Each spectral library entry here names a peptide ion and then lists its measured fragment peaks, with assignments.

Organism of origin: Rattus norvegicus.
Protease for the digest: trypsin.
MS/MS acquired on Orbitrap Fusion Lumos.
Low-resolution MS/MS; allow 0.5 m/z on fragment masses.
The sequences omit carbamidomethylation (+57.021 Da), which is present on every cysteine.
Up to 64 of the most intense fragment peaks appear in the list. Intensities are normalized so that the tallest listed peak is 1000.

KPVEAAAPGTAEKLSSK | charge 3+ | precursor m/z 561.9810
778.79 / 1000 (y16^2)
556.32 / 816 (parent-H2O^3)
504.53 / 795
519.69 / 723 (y16^3)
509.55 / 718 (y10^2)
756.21 / 601
550.28 / 544
667.46 / 478 (b7)
550.95 / 341
584.42 / 274
500.59 / 273
680.66 / 241 (y14^2)
544.77 / 214 (y11^2)
730.09 / 184 (y15^2)
543.94 / 173
769.74 / 163 (b16^2 or y16-H2O^2)
668.51 / 161 (b7 iso1)
779.64 / 159
552.47 / 140
1017.62 / 139 (y10)
513.60 / 131 (b16^3 or y16-H2O^3)
553.49 / 126
545.67 / 126
554.36 / 126
691.48 / 126 (y6)
464.38 / 116
1101.60 / 116
542.50 / 115
616.03 / 114 (y13^2)
546.76 / 109
596.40 / 109 (b6)
533.39 / 106
762.53 / 106 (y7)
528.68 / 97
510.48 / 95
619.01 / 94
292.81 / 94
539.42 / 94
705.92 / 92
920.66 / 89 (y9)
757.04 / 87
498.49 / 86
585.40 / 85
706.68 / 85
541.42 / 84
275.30 / 83
307.31 / 82 (b3-H2O)
786.50 / 82
692.52 / 80
524.97 / 78
682.65 / 75 (b14^2)
1018.60 / 75 (y10 iso1)
310.26 / 71
434.34 / 70 (y4)
530.26 / 69
453.06 / 68
534.53 / 67
650.44 / 65 (b7-NH3)
523.67 / 64
432.49 / 64 (y8^2)
681.45 / 64
450.30 / 63
450.92 / 61
1102.53 / 61
Est. probability: 99%

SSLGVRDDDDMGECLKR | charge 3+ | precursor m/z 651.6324
429.11 / 1000
642.60 / 786
643.55 / 708
447.41 / 699 (y7^2)
634.44 / 684
430.14 / 488
1060.48 / 464 (b10)
633.48 / 407
833.56 / 377 (y14^2)
594.32 / 329
1061.47 / 329 (b10 iso1)
762.46 / 317 (y6)
602.58 / 301
639.72 / 294
635.38 / 287
890.16 / 268 (y15^2 or b16^2)
576.40 / 244 (y4)
355.07 / 216
593.44 / 214
735.79 / 208
341.08 / 194
636.44 / 181
504.60 / 179
616.39 / 177
645.57 / 177
505.44 / 176
891.02 / 169
624.83 / 158 (b12^2)
623.07 / 158
619.70 / 157 (y10^2)
558.05 / 156
604.48 / 144
763.47 / 141 (y6 iso1)
637.29 / 140
846.34 / 140
551.34 / 139
531.00 / 138 (b10^2)
630.33 / 136
945.57 / 136 (b9)
621.93 / 134
626.72 / 132
834.56 / 129
603.51 / 122
617.22 / 119
1157.72 / 118
640.56 / 118
342.05 / 117
631.91 / 116
578.42 / 111
588.35 / 110
448.28 / 109
805.07 / 108 (y13^2)
690.23 / 107
917.49 / 106
595.49 / 104
731.45 / 103
734.36 / 102
755.47 / 99 (y12^2)
946.49 / 97 (b9 iso1)
774.66 / 95
606.87 / 93
620.69 / 91
644.55 / 87
705.45 / 85 (y5)
Est. probability: 99%

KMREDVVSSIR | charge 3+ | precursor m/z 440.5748
414.28 / 1000
396.31 / 210
428.90 / 118
462.37 / 76 (y4)
508.05 / 52
322.57 / 48
596.27 / 46
429.95 / 45
408.35 / 44
419.13 / 44
529.38 / 44
465.21 / 40
514.90 / 35
529.98 / 29
596.87 / 27
561.43 / 26 (y5)
372.07 / 25
545.08 / 25
421.48 / 24
660.46 / 22
413.34 / 22
331.05 / 22
553.47 / 21
463.35 / 18 (y4 iso1)
380.56 / 18
486.03 / 18
338.07 / 18
431.00 / 17
742.43 / 17
375.43 / 14
550.47 / 13
415.79 / 13
376.41 / 12
588.78 / 12
473.45 / 12
493.00 / 12
420.36 / 12
361.78 / 12
597.49 / 11
471.10 / 11
390.49 / 11
183.29 / 11
589.43 / 10
587.54 / 10
Est. probability: 99%